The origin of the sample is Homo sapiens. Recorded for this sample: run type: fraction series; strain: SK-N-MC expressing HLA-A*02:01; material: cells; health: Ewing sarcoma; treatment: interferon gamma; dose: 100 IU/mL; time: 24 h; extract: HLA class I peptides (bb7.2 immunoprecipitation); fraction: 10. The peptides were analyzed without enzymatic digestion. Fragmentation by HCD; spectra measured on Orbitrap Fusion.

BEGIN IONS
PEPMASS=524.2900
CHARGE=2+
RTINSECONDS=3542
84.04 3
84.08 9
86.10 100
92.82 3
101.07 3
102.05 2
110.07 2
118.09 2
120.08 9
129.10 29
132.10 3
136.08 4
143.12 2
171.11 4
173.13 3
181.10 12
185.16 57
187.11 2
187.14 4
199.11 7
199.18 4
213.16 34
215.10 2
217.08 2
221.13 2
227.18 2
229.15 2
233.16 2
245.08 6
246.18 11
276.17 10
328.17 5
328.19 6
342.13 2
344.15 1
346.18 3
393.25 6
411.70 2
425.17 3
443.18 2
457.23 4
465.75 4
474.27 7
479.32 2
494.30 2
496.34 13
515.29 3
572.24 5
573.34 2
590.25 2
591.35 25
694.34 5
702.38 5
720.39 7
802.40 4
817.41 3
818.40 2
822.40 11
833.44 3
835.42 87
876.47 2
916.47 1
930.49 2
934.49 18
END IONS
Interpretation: IVDEPTFKV, 0.99
Modifications: none
Formula: C49H78N10O15
Mass error: +0.6 ppm
Matched intensity: 81%
Backbone bonds with an ion: 8 of 8
Protein: E3 SUMO-protein ligase ZBED1 (ZBED1, O96006)
Protein positions: 143-151
Taxon: Homo sapiens
Neutral mass: 1046.565 Da
Order not fixed by the main ion series: none
Fragment matches: 86.10 imm(L/I), 835.42 y7+, 185.16 a2+, 213.16 b2+, 591.35 y5+, 934.49 y8+, 181.10 internal PT-H2O, 246.18 y2+, 276.17 internal FK, 120.08 imm(F), 84.08 imm(K-NH3), 720.39 y6+, 199.11 internal PT, 474.27 internal PTFK, 245.08 internal DE, 328.19 b3+, 393.25 y3+, 328.17 internal PTF-H2O, 702.38 y6-H2O+, 457.23 b4+, 802.40 b7+, 171.11 internal PT-CO, 465.75 b8++, 817.41 y7-H2O+, 84.04 imm(E-H2O), 515.29 prec-H2O++, 346.18 internal PTF, 118.09 y1+, 217.08 internal DE-CO, 229.15 y2-NH3+, 215.10 internal VD, 930.49 b8+, 187.11 internal VD-CO, 102.05 imm(E), 443.18 internal DEPT, 573.34 y5-H2O+, 818.40 y7-NH3+, 342.13 internal DEP, 494.30 y4+, 916.47 y8-H2O+, 344.15 internal VDE